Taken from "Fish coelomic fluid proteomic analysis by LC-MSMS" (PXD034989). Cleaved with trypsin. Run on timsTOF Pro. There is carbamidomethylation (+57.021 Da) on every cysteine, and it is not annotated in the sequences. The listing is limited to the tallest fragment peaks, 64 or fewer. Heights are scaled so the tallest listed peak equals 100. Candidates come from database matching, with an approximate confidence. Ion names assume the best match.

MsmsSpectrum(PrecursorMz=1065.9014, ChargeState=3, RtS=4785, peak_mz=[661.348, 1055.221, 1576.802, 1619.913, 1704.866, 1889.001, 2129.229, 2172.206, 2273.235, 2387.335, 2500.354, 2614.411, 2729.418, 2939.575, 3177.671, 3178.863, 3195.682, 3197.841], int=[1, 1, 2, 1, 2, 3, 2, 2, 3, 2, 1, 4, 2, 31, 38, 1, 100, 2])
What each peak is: parent 3195.682; y27 2939.575; y24 2614.411; y21 2273.235; y17 1889.001; y14 1576.802; y15 1704.866; y25 2729.418; y20 2172.206; y6 661.348; b15 1619.913; y23 2500.354
Leading candidate: QQPLDNNITGIIALKPAVYEEVQQTPSTK 0.90
Formula: C141H231N37O47 | Calculated monoisotopic mass: 3194.6823 Da | Precursor error: +0.0 ppm | Explained intensity: 77% | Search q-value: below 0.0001